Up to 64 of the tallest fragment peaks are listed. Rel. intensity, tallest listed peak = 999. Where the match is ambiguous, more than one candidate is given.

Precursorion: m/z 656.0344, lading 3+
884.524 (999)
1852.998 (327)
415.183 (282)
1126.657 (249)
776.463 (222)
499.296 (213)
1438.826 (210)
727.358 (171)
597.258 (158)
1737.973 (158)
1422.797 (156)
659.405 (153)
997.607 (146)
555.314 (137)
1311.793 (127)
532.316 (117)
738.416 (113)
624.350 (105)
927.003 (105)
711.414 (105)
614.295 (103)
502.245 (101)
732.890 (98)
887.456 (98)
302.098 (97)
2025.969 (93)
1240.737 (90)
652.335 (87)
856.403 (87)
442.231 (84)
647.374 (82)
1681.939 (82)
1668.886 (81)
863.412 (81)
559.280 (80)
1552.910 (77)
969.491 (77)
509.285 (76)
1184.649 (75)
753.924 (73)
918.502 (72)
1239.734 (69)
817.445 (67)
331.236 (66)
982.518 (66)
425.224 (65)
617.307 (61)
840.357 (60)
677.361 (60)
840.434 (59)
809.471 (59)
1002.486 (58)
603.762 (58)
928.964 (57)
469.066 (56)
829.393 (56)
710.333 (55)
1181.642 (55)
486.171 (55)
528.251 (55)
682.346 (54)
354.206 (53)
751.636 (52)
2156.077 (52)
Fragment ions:
- 331.236: y3
- 659.405: y6
- 884.524: y8
- 997.607: y9
- 499.296: y9 2+
- 1126.657: y10
- 1239.734: y11
- 1438.826: y13
- 776.463: y14 2+
- 1737.973: y16
- 1852.998: y17
- 927.003: y17 2+
- 415.183: b4
- 727.358: b7
- 840.434: b8
- 969.491: b9
- 753.924: b14 2+
- 555.314: y10-NH3 2+
- 647.374: y12-NH3 2+
- 711.414: y13-NH3 2+
- 918.502: y17-NH3 2+
- 710.333: b7-NH3
- 302.098: N[Deamidated]GE internal
- 442.231: EIQA internal
- 1240.737: y11 M+1
Suggested sequence: LN[Deamidated]GEIQALELPQKAEALK (confidence 95%)
Calculated mass: 1965.0783 Da | Precursor error: +1.6 ppm | Explained intensity: 58% | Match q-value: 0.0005 | Protein match: Apolipoprotein B-100 (APOB, P04114) | Location: 2450-2467 | Organism: Homo sapiens | Precursor neutral mass: 1965.081 Da

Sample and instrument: Sample species: Homo sapiens. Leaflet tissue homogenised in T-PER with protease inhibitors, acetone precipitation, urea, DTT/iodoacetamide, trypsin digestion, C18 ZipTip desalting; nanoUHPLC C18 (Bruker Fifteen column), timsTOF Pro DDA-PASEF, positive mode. Protease for the digest: trypsin.